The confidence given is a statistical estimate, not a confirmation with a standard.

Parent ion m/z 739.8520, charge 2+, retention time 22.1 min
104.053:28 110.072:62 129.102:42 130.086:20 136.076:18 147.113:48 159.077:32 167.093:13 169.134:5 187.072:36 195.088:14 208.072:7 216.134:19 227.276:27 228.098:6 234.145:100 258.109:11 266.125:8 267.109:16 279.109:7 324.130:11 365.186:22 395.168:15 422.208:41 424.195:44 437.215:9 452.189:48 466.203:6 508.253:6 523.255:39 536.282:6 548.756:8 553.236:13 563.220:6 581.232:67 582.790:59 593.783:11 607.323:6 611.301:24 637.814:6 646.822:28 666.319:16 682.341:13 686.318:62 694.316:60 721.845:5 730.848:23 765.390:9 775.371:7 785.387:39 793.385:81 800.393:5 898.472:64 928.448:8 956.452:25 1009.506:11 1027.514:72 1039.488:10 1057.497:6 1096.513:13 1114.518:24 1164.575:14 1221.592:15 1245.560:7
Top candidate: DAAGHELVYTGMSK
Assignment confidence: near certain, 99%
Modifications: none; Molecular formula: C63H99N17O22S; Monoisotopic mass: 1477.6871 Da; Intensity explained: 94%; Neutral mass: 1477.689 Da; Residues whose order the peaks leave open: none
Annotated peaks:
147.113 y1
234.145 y2
365.186 y3
422.208 y4
523.255 y5
686.318 y6
785.387 y7
898.472 y8
1027.514 y9
1164.575 y10
582.790 y10^2
1221.592 y11
611.301 y11^2
646.822 y12^2
682.341 y13^2
187.072 b2
258.109 b3
452.189 b5
581.232 b6
694.316 b7
793.385 b8
956.452 b9
1057.497 b10
1114.518 b11
1245.560 b12
129.102 y1-18
130.086 y1-17
216.134 y2-18
1009.506 y9-18
637.814 y12-18^2
563.220 b6-18
775.371 b8-18
1039.488 b10-18
1096.513 b11-18
548.756 b11-18^2
159.077 a2
424.195 a5
553.236 a6
666.319 a7
765.390 a8
928.448 a9
730.848 p-18^2
167.093 int GH-28
195.088 int GH
266.125 int AGH
267.109 int HE
324.130 int GHE
395.168 int AGHE
437.215 int GHEL
104.053 imm. M
110.072 imm. H
136.076 imm. Y

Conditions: The digest was prepared with trypsin. Fragmentation used: HCD.